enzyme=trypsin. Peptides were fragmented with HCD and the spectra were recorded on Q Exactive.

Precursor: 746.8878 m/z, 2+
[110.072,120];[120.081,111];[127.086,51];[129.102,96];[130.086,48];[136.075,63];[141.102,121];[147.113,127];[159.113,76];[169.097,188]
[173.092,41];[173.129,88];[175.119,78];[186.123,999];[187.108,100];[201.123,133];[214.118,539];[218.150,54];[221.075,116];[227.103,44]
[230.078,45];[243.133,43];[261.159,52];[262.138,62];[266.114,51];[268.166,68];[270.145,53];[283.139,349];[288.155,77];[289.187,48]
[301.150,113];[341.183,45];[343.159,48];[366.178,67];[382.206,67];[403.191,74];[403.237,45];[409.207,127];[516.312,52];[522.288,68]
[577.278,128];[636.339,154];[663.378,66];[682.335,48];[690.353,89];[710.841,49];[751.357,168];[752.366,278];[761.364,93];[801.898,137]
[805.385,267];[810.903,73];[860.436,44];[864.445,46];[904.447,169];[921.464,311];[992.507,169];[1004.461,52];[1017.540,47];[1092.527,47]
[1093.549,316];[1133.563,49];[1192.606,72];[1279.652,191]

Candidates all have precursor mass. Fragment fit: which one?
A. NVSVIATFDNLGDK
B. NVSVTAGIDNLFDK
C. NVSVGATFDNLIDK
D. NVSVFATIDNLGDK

Choose B, NVSVTAGIDNLFDK.

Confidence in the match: 0.99
Peak identities:
186.123 → a(2)
214.118 → b(2)
283.139 → b(3)-H2O
1093.549 → y(10)
921.464 → y(8)
1279.652 → y(12)
169.097 → internal-VS-H2O
904.447 → y(8)-NH3
992.507 → y(9)
751.357 → y(6)
636.339 → y(5)
201.123 → internal-VT
147.113 → y(1)
409.207 → y(3)
301.150 → b(3)
120.081 → immonium F
187.108 → internal-VS
129.102 → y(1)-H2O
173.129 → internal-VT-CO
288.155 → internal-SVT
159.113 → internal-VS-CO
1192.606 → y(11)
522.288 → y(4)
382.206 → b(4)-H2O
262.138 → y(2)
270.145 → internal-SVT-H2O
261.159 → internal-LF
343.159 → internal-IDN
130.086 → y(1)-NH3
864.445 → y(7)
230.078 → internal-DN
173.092 → internal-TA